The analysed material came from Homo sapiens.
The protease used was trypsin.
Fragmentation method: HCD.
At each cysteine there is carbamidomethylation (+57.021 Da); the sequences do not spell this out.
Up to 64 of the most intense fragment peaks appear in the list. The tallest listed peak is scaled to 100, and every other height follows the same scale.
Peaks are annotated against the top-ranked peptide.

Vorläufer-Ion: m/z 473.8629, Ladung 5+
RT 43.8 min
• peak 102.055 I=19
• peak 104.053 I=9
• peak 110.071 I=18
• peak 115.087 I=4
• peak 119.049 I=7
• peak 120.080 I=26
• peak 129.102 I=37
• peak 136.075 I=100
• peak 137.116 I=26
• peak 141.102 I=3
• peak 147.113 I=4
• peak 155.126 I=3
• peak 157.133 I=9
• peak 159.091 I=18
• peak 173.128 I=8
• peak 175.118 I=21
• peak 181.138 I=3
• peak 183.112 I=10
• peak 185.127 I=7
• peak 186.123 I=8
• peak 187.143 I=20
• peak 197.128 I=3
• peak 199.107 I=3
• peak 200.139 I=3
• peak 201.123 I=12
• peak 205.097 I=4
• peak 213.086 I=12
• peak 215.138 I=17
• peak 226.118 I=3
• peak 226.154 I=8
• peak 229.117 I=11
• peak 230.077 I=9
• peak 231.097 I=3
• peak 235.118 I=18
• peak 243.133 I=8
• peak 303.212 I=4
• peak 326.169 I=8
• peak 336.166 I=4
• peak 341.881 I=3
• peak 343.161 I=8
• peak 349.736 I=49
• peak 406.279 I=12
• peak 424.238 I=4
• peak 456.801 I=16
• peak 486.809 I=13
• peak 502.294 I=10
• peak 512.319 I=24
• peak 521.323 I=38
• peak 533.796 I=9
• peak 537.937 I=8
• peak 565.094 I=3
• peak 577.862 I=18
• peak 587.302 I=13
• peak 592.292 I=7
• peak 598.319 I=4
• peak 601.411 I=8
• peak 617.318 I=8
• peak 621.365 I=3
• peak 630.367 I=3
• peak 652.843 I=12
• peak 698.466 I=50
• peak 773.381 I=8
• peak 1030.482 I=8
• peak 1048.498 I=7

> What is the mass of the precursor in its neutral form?
The neutral mass is 2364.278 Da, from (m/z − 1.00728) × 5.

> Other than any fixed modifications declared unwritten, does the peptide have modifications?
Modifications to report: none.

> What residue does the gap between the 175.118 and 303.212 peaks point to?
Subtraction gives 128.094, which matches the residue mass of lysine (K) (128.095).

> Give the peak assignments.
y1 175.118, y2 303.212, y5 601.411, y6 698.466, y6++ 349.736, y7++ 406.279, y8++ 456.801, y9++ 521.323, y10++ 577.862, b2 229.117, b3 343.161, b10 1048.498, y9-H2O++ 512.319, b10-H2O 1030.482, a2 201.123, int. TL-CO 187.143, int. VP 197.128, int. TP 199.107, int. KA 200.139, int. ET-H2O 213.086, int. TL 215.138, int. PK 226.154, int. DN 230.077, int. ET 231.097, int. PH 235.118, int. IE 243.133, int. PHT 336.166, Imm-E 102.055, Imm-H 110.071, Imm-Y 136.075

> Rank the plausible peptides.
{"LDNVPHTPSSYIETLPKAVKR": "very high, 99%"}

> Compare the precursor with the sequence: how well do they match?
Theoretical m/z 473.8633; mass error -0.9 ppm.